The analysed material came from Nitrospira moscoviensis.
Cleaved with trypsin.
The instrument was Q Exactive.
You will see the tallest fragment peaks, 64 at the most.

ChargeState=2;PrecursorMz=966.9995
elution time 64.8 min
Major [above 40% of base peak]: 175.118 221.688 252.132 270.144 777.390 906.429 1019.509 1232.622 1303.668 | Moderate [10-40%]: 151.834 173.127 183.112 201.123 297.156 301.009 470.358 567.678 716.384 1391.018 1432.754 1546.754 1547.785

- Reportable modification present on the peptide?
  No modification to report.

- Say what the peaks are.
  173.127 a2; 175.118 y1; 183.112 b2-H2O; 201.123 b2; 270.144 b3-H2O; 716.384 y12 2+; 777.390 y6; 906.429 y7; 1019.509 y8; 1232.622 y10; 1303.668 y11

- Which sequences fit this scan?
  VTSVDKANVLESSELWR (99%)

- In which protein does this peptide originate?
  3-isopropylmalate dehydrogenase (leuB, A0A0K2G8M7), residues 187 to 203.

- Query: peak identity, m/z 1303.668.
  m/z 1303.668 is assigned as y11, that is, the last 11 residues (ANVLESSELWR), charge 1+.